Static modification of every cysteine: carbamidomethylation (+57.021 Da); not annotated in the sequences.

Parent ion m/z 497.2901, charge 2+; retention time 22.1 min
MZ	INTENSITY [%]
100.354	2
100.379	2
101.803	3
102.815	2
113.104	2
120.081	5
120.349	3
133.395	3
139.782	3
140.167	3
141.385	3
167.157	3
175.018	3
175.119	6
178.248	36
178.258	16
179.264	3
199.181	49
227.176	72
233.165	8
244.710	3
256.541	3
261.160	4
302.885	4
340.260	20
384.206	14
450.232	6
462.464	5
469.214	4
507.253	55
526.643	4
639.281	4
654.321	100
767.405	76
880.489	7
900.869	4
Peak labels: no ion series assigned
Proposed peptide: unknown

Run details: Species of origin: Homo sapiens. Conditions of this sample: material: blood plasma IgG; clinical group: healthy control. Digestion was done with trypsin. Which instrument and fragmentation? Orbitrap Fusion Lumos and HCD.